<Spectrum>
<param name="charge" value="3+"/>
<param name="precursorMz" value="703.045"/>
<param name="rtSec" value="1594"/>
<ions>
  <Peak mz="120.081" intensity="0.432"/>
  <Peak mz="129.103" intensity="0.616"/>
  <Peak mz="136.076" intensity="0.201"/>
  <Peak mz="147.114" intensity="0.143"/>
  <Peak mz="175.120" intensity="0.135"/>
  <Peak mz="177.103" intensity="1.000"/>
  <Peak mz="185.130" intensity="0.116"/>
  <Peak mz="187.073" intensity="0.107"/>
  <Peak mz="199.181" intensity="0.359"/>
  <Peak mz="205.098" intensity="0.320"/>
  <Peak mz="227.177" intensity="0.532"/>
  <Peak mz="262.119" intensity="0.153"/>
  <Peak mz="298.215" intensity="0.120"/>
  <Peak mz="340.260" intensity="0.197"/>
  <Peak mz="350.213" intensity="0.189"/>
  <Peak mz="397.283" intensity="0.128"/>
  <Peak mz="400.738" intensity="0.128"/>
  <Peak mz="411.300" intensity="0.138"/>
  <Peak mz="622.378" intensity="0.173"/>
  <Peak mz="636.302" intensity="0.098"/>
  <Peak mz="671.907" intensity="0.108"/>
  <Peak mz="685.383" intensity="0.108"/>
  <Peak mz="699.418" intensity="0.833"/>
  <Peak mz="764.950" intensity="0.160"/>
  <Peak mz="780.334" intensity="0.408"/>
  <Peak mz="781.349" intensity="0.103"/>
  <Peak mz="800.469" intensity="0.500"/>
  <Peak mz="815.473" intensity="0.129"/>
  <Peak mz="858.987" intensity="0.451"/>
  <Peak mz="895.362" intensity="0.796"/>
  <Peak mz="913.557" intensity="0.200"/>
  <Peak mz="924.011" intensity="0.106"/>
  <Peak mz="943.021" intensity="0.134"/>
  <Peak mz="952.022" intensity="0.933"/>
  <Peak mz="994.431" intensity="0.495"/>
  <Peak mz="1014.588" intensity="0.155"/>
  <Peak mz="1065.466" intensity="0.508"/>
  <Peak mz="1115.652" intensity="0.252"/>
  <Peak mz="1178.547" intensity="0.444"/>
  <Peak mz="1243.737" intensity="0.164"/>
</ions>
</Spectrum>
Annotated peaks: 120.08 = immonium F, 129.10 = y1-18, 147.11 = y1, 177.10 = a2, 187.07 = int(GE), 205.10 = b2, 262.12 = b3, 350.21 = y6^2, 400.74 = y7^2, 622.38 = y11^2, 671.91 = y12^2, 699.42 = y6, 764.95 = y13^2, 800.47 = y7, 815.47 = y14^2, 858.99 = y15^2, 913.56 = y8, 943.02 = y17-18^2, 952.02 = y17^2, 1014.59 = y9, 1115.65 = y10, 1243.74 = y11
Peptide: GFGESTWVKTTITPGRLEK, almost certain
PTMs: none; Calculated mass: 2106.1110 Da; Bond coverage: 13 of 18; Precursor neutral mass: 2106.113 Da

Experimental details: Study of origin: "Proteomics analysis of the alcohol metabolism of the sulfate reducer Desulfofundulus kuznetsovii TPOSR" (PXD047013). Material from Desulfofundulus sp. TPOSR was analysed. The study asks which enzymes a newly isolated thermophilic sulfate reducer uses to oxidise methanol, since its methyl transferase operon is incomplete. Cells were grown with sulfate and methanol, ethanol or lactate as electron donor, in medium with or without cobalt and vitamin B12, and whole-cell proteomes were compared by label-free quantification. Recorded for this sample: strain: TPOSR (DSM 110707); genome: GCF_011393055.1; material: cells; treatment: lactate (20 mM) as electron donor; time: mid-exponential phase. Protein cleavage by trypsin. These are HCD spectra acquired on Orbitrap Exploris 480.